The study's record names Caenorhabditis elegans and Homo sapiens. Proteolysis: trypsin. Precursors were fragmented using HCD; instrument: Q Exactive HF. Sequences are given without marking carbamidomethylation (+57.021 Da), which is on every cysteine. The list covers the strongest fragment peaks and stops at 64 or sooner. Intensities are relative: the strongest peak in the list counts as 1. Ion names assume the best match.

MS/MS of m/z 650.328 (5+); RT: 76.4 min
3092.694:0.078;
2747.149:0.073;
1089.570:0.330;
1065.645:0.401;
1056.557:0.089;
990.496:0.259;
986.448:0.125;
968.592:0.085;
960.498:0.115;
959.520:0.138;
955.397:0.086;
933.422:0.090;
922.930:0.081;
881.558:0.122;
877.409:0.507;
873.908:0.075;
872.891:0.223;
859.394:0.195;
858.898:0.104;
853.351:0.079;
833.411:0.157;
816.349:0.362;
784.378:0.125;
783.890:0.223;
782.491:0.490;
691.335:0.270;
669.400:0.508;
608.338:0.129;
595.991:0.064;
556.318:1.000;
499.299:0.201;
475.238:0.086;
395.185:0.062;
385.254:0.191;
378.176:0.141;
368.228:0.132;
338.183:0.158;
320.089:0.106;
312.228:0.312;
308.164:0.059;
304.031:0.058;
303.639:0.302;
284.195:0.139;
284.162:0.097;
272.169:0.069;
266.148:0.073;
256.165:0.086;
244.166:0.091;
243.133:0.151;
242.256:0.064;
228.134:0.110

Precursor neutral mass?
3246.604 Da = 5 × (m/z − 1.00728).

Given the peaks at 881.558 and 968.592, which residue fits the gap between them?
The distance between the peaks is 87.034, which fits the residue mass of serine (S), 87.032.

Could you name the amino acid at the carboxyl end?
R, that is, arginine.

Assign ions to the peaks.
y(3)	385.254
y(4)	499.299
y(5)	556.318
y(6)	669.400
y(7)	782.491
y(8)	881.558
y(9)	968.592
y(10)	1065.645
y(20)++	1089.570
b(3)	338.183
b(4)	475.238
b(8)	933.422
b(14)++	816.349
b(15)++	872.891
b(17)++	986.448
y(3)-NH3	368.228
internal VQ	228.134
internal PSV-H2O	266.148
internal PSV	284.162
internal LIG	284.195
internal PNPSVL	608.338

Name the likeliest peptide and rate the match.
SLHHTQNDHFQNDGIVQPNPSVLIGNPIR (confidence 99%)

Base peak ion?
m/z 556.318 is y(5): the last 5 residues (GNPIR), charge 1+.

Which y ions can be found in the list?
y3, y4, y5, y6, y7, y8, y9, y10 and y20.

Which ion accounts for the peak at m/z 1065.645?
Assignment for m/z 1065.645: y(10), i.e. the last 10 residues (PSVLIGNPIR), charge 1+.

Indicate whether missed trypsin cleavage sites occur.
No, none.